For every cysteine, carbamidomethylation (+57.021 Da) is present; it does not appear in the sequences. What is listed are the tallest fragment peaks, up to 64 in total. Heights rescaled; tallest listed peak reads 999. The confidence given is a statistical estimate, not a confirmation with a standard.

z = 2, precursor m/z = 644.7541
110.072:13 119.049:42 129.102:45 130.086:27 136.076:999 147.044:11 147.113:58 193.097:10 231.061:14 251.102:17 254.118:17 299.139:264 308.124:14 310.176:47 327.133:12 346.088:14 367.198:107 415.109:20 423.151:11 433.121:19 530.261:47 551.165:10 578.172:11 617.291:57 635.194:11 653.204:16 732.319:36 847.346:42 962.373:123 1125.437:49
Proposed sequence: YYDDDSYGYK
Certainty: 0.99
Molecular formula: C59H73N11O22
Theoretical neutral mass: 1287.4932 Da
Error: +0.4 ppm
Intensity explained: 93%
Bonds covered: 9 of 9
Source protein: KH domain-containing, RNA-binding, signal transduction-associated protein 2 isoform X1 (LOC118277122, A0A9R0DFV0)
Residues: 331-340
Species: Spodoptera frugiperda
Peak annotations:
129.10 → y1-H2O
130.09 → y1-NH3
136.08 → immonium Y
147.11 → y1
231.06 → int(DD)
251.10 → int(SY)
299.14 → a2
308.12 → int(SYG)
310.18 → y2
327.13 → b2
346.09 → int(DDD)
367.20 → y3
423.15 → int(DSYG)
433.12 → int(DDDS)
530.26 → y4
617.29 → y5
732.32 → y6
847.35 → y7
962.37 → y8
1125.44 → y9

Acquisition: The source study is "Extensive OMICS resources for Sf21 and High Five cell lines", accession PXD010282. The study covers Spodoptera frugiperda and Trichoplusia ni. Sample conditions: strain: Sf21; material: cells; extract: tryptic peptides, high pH reversed-phase prefractionated; method: MaxQuant Andromeda peak list, HCD FTMS. Protein cleavage by trypsin. Fragments with a clear isotope pattern were recalculated as singly charged ions.